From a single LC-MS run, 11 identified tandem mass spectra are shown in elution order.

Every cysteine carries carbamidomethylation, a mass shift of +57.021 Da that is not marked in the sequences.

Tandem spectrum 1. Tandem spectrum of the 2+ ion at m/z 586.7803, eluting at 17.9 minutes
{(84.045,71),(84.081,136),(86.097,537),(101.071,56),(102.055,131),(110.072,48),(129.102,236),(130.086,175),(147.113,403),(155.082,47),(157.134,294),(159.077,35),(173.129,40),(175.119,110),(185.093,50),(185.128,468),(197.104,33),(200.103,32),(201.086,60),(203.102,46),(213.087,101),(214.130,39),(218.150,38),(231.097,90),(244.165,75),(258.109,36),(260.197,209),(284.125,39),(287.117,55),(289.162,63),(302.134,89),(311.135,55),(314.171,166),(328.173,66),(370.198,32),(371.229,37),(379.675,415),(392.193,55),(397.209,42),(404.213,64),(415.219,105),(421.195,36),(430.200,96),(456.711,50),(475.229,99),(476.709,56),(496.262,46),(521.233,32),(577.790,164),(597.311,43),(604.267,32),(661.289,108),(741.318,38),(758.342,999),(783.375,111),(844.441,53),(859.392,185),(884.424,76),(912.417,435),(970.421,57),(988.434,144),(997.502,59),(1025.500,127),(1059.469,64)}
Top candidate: LAETPGEGENR
Confidence: 0.99
Other candidates: -
Theoretical neutral mass: 1171.5469 Da; Cleavages seen: 9 of 10; Order taken from the database: G8-E9
What each peak is: imm E-H2O at 84.045, imm L/I at 86.097, imm E at 102.055, internal PG at 155.082, a2 at 157.134, y1 at 175.119, b2 at 185.128, internal AE at 201.086, internal ET-CO at 203.102, internal ET-H2O at 213.087, internal ET at 231.097, internal PGE at 284.125, y2 at 289.162, internal AET at 302.134, b3 at 314.171, y7^2 at 379.675, b4-H2O at 397.209, b4 at 415.219, y8-H2O^2 at 421.195, y8^2 at 430.200, y4 at 475.229, y10-H2O^2 at 521.233, y5 at 604.267, y6 at 661.289, y7-NH3 at 741.318, y7 at 758.342, y8 at 859.392, y9-H2O at 970.421, y9 at 988.434, y10 at 1059.469
Further peaks fit a co-eluting peptide: GRNPATGEEIK/2 at m/z 586.30, with y1 at 147.113, b2 at 214.130, y2 at 260.197, b3 at 328.173, b5 at 496.262, b6 at 597.311, b8 at 783.375, y8 at 844.441, b9 at 912.417, b10 at 1025.500

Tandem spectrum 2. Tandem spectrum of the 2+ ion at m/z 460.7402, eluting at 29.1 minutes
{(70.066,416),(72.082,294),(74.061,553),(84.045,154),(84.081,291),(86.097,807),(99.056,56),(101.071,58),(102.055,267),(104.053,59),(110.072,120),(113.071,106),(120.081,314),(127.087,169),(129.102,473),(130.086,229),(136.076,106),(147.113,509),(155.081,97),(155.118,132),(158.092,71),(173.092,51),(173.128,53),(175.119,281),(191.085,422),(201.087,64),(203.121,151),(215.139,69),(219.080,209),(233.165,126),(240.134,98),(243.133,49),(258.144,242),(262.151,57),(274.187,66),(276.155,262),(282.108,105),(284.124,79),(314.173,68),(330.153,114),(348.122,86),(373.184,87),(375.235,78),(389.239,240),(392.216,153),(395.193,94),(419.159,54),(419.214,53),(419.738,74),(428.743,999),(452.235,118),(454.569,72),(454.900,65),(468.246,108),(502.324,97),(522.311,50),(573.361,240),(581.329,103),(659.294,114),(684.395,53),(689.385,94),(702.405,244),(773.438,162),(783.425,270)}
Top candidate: M(+15.99)AEALIEK
Confidence: 0.99
Other candidates: -
Theoretical neutral mass: 919.4685 Da; Cleavages seen: 7 of 7; Order taken from the database: none
What each peak is: imm E-H2O at 84.045, imm K-NH3 at 84.081, imm L/I at 86.097, imm E at 102.055, imm M at 104.053, y1-H2O at 129.102, y1-NH3 at 130.086, y1 at 147.113, b2-CH4SO at 155.081, a2 at 191.085, b2 at 219.080, y2-H2O at 258.144, y2 at 276.155, b3-CH4SO at 284.124, internal EAL at 314.173, b3 at 348.122, y3 at 389.239, b4 at 419.159, p-CH4SO^2 at 428.743, b5-CH4SO at 468.246, y4 at 502.324, y5 at 573.361, b6-CH4SO at 581.329, y6-H2O at 684.395, y6 at 702.405, y7 at 773.438

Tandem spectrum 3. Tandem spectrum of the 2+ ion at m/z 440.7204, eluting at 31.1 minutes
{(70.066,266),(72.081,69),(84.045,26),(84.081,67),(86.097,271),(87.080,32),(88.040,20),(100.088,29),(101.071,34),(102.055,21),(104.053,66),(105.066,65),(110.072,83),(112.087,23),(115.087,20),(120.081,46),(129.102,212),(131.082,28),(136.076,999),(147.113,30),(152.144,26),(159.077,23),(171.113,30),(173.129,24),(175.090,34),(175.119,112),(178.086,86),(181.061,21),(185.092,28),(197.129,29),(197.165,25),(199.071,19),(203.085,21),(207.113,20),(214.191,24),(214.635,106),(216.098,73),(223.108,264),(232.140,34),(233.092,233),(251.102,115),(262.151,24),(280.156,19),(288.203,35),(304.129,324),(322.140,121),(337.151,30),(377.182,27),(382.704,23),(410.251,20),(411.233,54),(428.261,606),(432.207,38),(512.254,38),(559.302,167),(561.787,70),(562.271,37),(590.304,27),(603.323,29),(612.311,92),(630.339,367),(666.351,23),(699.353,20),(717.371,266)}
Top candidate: YSAMPVGR
Confidence: 0.99
Other candidates: -
Theoretical neutral mass: 879.4273 Da; Cleavages seen: 6 of 7; Order taken from the database: P5-V6
What each peak is: imm P at 70.066, imm V at 72.081, imm M at 104.053, imm R-NH3 at 112.087, internal SA-CO at 131.082, imm Y at 136.076, internal SA at 159.077, internal AM-CO at 175.090, y1 at 175.119, internal PV at 197.129, internal AM at 203.085, y4^2 at 214.635, a2 at 223.108, y2 at 232.140, b2-H2O at 233.092, b2 at 251.102, y5^2 at 280.156, b3-H2O at 304.129, b3 at 322.140, y4-H2O at 410.251, y4-NH3 at 411.233, y4 at 428.261, p-NH3^2 at 432.207, y5 at 559.302, y6 at 630.339, y7 at 717.371

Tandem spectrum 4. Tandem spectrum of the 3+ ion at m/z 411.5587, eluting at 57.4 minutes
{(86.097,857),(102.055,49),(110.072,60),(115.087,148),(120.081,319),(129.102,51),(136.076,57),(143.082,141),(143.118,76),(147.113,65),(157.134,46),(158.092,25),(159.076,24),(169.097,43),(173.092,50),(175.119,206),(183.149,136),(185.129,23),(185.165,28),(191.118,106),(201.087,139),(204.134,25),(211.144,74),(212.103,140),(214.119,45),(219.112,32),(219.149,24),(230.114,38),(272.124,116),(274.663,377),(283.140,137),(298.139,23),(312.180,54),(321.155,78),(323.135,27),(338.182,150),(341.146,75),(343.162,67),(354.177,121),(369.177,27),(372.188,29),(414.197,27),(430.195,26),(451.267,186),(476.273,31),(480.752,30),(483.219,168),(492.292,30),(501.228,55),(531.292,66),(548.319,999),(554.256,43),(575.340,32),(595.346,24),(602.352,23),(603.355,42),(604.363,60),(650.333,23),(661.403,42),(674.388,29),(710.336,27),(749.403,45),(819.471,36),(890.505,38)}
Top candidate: AAAEASALPLYR
Confidence: 0.99
Other candidates: -
Theoretical neutral mass: 1231.6561 Da; Cleavages seen: 10 of 11; Order taken from the database: none
What each peak is: imm L/I at 86.097, imm E at 102.055, a2 at 115.087, imm Y at 136.076, b2 at 143.082, internal AL-CO at 157.134, y1-NH3 at 158.092, internal AS at 159.076, internal AE-CO at 173.092, y1 at 175.119, internal LP-CO at 183.149, internal AL at 185.129, internal AE at 201.087, internal LP at 211.144, internal ASA-H2O at 212.103, b3 at 214.119, internal ASA at 230.114, internal AAE at 272.124, y4^2 at 274.663, y2-NH3 at 321.155, y2 at 338.182, b4 at 343.162, b5 at 414.197, y3 at 451.267, b6-H2O at 483.219, b6 at 501.228, y4-NH3 at 531.292, y4 at 548.319, b7-H2O at 554.256, y5 at 661.403, y7 at 819.471, y8 at 890.505

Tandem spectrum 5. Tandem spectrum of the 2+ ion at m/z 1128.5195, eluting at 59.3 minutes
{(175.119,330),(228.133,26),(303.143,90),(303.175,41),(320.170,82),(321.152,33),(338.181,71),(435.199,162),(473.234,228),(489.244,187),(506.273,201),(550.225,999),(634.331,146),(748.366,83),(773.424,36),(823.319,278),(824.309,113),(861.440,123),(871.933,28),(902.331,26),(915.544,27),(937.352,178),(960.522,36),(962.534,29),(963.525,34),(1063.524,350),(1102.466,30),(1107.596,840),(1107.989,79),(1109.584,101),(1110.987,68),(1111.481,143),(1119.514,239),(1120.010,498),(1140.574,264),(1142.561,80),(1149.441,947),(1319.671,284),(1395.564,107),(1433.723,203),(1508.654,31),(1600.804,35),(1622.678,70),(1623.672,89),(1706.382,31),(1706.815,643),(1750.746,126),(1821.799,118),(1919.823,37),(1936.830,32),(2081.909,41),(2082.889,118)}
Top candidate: YRDDGSENPDFVLNQPAYR
Confidence: 0.99
Other candidates: -
Theoretical neutral mass: 2255.0243 Da; Cleavages seen: 13 of 18; Order taken from the database: Y1-R2, G5-E7, P9-D10, P16-A17
What each peak is: y1 at 175.119, internal LN at 228.133, b2-NH3 at 303.143, b2 at 320.170, y2-NH3 at 321.152, y2 at 338.181, b3 at 435.199, y4-NH3 at 489.244, y4 at 506.273, b4 at 550.225, y5 at 634.331, y6 at 748.366, b7 at 823.319, b8 at 937.352, y8 at 960.522, y9 at 1107.596, p-H2O^2 at 1119.514, p-NH3^2 at 1120.010, b10 at 1149.441, y11 at 1319.671, b12 at 1395.564, y12 at 1433.723, b13 at 1508.654, b14 at 1622.678, b14 M+1 at 1623.672, y15 at 1706.815, b15 at 1750.746, y17-NH3 at 1919.823, y17 at 1936.830, b18 at 2081.909

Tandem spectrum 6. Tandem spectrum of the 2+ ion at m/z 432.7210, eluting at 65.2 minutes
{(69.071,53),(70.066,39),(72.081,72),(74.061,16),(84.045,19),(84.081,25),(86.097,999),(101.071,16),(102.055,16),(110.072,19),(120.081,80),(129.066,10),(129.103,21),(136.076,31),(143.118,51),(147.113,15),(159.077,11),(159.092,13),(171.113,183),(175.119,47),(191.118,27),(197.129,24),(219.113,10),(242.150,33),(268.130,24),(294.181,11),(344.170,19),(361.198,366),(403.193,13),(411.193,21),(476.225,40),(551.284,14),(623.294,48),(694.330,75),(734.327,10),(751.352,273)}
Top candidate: IGAFDWR
Confidence: 0.99
Other candidates: -
Theoretical neutral mass: 863.4290 Da; Cleavages seen: 6 of 6; Order taken from the database: none
What each peak is: imm L/I at 86.097, internal GA-CO at 101.071, imm F at 120.081, internal GA at 129.066, a2 at 143.118, imm W at 159.092, b2 at 171.113, y1 at 175.119, internal AF-CO at 191.118, internal AF at 219.113, b3 at 242.150, y2-NH3 at 344.170, y2 at 361.198, y3 at 476.225, y4 at 623.294, y5 at 694.330, y6-NH3 at 734.327, y6 at 751.352

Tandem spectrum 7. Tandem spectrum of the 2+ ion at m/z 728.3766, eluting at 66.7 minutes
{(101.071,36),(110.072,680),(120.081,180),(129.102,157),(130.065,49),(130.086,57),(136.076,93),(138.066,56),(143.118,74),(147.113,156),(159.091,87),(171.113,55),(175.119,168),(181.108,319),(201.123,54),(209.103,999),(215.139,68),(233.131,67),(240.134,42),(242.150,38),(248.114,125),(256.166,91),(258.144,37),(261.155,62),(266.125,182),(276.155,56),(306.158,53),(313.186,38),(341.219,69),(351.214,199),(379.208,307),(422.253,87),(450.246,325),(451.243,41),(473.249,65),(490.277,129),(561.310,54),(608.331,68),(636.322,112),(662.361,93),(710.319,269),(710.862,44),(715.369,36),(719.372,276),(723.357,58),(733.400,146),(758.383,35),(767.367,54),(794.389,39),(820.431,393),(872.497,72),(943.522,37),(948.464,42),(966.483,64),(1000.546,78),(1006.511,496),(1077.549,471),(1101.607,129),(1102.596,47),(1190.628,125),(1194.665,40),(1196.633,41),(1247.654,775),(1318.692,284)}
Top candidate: HAGLAWSATAPFAR
Confidence: 0.99
Other candidates: -
Theoretical neutral mass: 1454.7419 Da; Cleavages seen: 11 of 13; Order taken from the database: P11-A13
What each peak is: imm H at 110.072, imm F at 120.081, internal GL-CO at 143.118, imm W at 159.091, internal GL at 171.113, y1 at 175.119, a2 at 181.108, b2 at 209.103, internal AGL at 242.150, b3-H2O at 248.114, b3 at 266.125, internal AGLA at 313.186, a4 at 351.214, b4 at 379.208, a5 at 422.253, b5 at 450.246, y4-NH3 at 473.249, y4 at 490.277, y5 at 561.310, a6 at 608.331, b6 at 636.322, y6 at 662.361, p-H2O^2 at 719.372, b7 at 723.357, y7 at 733.400, b8 at 794.389, y8 at 820.431, b10-H2O at 948.464, b10 at 966.483, y9 at 1006.511, y10 at 1077.549, y11 at 1190.628, y12 at 1247.654, y13 at 1318.692

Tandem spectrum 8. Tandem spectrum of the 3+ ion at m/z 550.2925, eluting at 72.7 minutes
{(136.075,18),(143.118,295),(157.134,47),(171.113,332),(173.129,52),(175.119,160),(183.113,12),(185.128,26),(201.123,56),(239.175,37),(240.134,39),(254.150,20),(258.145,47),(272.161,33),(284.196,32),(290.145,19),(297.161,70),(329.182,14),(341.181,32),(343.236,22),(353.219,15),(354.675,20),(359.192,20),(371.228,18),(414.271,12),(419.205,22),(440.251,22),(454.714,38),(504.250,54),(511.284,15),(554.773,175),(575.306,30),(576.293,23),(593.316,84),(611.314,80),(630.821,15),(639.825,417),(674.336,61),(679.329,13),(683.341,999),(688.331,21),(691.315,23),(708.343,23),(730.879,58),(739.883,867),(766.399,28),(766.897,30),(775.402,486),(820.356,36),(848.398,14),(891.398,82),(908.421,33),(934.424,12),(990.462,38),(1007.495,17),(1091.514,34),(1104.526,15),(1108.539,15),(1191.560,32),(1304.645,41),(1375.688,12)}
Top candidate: VALSGLTVAEDFRDR
Confidence: 0.99
Other candidates: -
Theoretical neutral mass: 1647.8580 Da; Cleavages seen: 12 of 14; Order taken from the database: A9-E10, F12-R13
What each peak is: a2 at 143.118, internal AL-CO at 157.134, b2 at 171.113, internal LS-CO at 173.129, y1 at 175.119, internal LS-H2O at 183.113, internal AL at 185.128, internal LS at 201.123, internal LSG-H2O at 240.134, internal ALS-H2O at 254.150, internal LSG at 258.145, internal ALS at 272.161, b3 at 284.196, y2 at 290.145, y4^2 at 297.161, internal ALSG at 329.182, a4 at 343.236, b4-H2O at 353.219, y5^2 at 354.675, internal SGLT at 359.192, b4 at 371.228, internal DFR at 419.205, y7^2 at 454.714, y8^2 at 504.250, y9^2 at 554.773, y4-H2O at 575.306, y4-NH3 at 576.293, y4 at 593.316, y10^2 at 611.314, y11-H2O^2 at 630.821, y11^2 at 639.825, y12-H2O^2 at 674.336, y12^2 at 683.341, y5-NH3 at 691.315, y5 at 708.343, y13-H2O^2 at 730.879, y13^2 at 739.883, y14-H2O^2 at 766.399, y14-H2O^2 M+1 at 766.897, y14^2 at 775.402, y6-NH3 at 820.356, y7-NH3 at 891.398, y7 at 908.421, y8-NH3 at 990.462, y8 at 1007.495, y9-NH3 at 1091.514, y9 at 1108.539

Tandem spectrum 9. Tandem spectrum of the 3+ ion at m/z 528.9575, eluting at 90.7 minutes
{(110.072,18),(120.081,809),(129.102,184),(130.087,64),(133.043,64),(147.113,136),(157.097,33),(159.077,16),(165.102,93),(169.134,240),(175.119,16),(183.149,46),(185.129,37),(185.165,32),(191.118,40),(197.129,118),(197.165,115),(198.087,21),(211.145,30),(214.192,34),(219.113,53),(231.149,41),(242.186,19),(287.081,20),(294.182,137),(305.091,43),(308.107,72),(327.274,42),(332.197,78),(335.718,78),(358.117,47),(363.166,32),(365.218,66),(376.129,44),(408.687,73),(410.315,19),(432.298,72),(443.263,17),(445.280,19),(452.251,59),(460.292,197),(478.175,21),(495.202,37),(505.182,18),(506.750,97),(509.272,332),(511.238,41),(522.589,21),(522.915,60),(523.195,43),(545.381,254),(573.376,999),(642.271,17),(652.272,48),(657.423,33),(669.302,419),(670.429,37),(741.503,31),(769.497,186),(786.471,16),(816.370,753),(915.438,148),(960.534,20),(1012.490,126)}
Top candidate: KIAFIPVFCGSAFK
Confidence: 0.99
Other candidates: -
Theoretical neutral mass: 1583.8534 Da; Cleavages seen: 11 of 13; Order taken from the database: K1-I2, A3-F4
What each peak is: imm F at 120.081, y1-H2O at 129.102, y1-NH3 at 130.087, imm C(cam) at 133.043, y1 at 147.113, internal SA at 159.077, internal PV-CO at 169.134, internal IP-CO at 183.149, internal IA at 185.129, internal AF-CO at 191.118, internal PV at 197.129, internal IP at 211.145, a2 at 214.192, internal AF at 219.113, b2 at 242.186, internal CGS-H2O at 287.081, y2 at 294.182, internal CGS at 305.091, internal FC at 308.107, internal IAF at 332.197, b6^2 at 335.718, internal GSAF at 363.166, y3 at 365.218, internal CGSA at 376.129, y7^2 at 408.687, a4 at 432.298, b4-NH3 at 443.263, internal IAFI at 445.280, y4 at 452.251, b4 at 460.292, y9^2 at 506.750, y5 at 509.272, a5 at 545.381, b5 at 573.376, y6-NH3 at 652.272, y6 at 669.302, b6 at 670.429, a7 at 741.503, b7 at 769.497, y7 at 816.370, y8 at 915.438, y9 at 1012.490

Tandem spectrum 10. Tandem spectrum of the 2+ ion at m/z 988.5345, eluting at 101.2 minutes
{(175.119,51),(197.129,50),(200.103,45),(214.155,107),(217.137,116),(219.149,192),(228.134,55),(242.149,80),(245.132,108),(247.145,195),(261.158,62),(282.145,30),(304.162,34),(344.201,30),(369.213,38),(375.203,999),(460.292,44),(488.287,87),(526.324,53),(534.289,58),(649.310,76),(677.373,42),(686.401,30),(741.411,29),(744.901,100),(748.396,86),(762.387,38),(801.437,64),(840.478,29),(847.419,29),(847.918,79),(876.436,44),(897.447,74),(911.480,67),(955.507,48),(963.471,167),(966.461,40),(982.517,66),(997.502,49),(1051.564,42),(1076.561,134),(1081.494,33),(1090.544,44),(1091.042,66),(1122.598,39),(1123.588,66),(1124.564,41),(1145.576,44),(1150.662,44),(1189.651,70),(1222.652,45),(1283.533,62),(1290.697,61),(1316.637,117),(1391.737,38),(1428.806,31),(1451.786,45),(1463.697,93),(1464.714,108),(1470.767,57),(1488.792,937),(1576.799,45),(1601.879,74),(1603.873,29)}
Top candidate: FVQIPTTLLSQVDSSVGGK
Confidence: 0.99
Other candidates: -
Theoretical neutral mass: 1975.0626 Da; Cleavages seen: 13 of 18; Order taken from the database: F1-V2, S14-V16, G17-K19
What each peak is: internal QI-CO at 214.155, a2 at 219.149, internal VQ at 228.134, internal QI at 242.149, b2 at 247.145, y3 at 261.158, b3 at 375.203, a4 at 460.292, b4 at 488.287, internal PTTLL at 526.324, y6 at 534.289, y7 at 649.310, b6 at 686.401, y15^2 at 744.901, y8 at 748.396, y16^2 at 801.437, y9 at 876.436, y10 at 963.471, y11 at 1076.561, y12 at 1189.651, y13 at 1290.697, y14 at 1391.737, y15-H2O at 1470.767, y15 at 1488.792, y16 at 1601.879

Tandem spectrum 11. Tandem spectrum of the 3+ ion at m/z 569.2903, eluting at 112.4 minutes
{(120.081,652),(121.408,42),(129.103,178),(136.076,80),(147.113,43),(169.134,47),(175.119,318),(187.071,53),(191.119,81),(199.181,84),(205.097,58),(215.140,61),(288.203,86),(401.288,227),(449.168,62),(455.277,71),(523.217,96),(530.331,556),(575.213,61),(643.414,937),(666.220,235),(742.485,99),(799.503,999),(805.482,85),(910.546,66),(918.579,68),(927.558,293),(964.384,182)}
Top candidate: FGEDGCIQGVLELLR
Confidence: 0.99
Other candidates: -
Theoretical neutral mass: 1704.8505 Da; Cleavages seen: 11 of 14; Order taken from the database: F1-G2, E3-D4, G5-C6
What each peak is: imm F at 120.081, y1 at 175.119, internal GE at 187.071, b2 at 205.097, y2 at 288.203, y3 at 401.288, b4 at 449.168, y8-H2O^2 at 455.277, y4 at 530.331, y5 at 643.414, b6 at 666.220, y6 at 742.485, y7 at 799.503, y8 at 927.558, b9 at 964.384

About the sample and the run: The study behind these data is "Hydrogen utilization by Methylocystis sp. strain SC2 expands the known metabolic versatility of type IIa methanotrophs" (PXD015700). Species sampled: Methylocystis hydrogenophila. The protease used was trypsin. The peptides were measured on Q Exactive.